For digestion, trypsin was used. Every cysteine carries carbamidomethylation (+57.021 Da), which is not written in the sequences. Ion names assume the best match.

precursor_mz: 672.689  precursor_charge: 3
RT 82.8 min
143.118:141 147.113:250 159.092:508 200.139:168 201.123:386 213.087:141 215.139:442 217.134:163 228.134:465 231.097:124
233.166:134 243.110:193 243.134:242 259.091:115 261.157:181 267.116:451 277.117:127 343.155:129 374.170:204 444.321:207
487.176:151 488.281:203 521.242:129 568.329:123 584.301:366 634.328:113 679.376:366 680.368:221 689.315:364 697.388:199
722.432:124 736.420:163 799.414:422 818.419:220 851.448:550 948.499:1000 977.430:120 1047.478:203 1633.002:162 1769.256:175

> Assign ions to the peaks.
y1 (147.11), y4 (444.32), y6 (736.42), y7 (851.45), y8 (948.50), b2 (243.13), b5 (584.30), b6 (697.39), b6-H2O (679.38), b6-NH3 (680.37), a2 (215.14), int PDYEAL (689.32)

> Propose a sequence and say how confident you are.
1. EIVQNILEEPDYEALLK [99%]

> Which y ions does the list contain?
y1, y4, y6, y7 and y8.

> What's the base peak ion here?
The signal at m/z 948.499 corresponds to y8, namely the last 8 residues (PDYEALLK), charge 1+.

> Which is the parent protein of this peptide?
Thiol peroxidase (tagD, Q9ZIQ5, Helicobacter pylori), residues 147 to 163.

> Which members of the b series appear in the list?
b2, b5 and b6.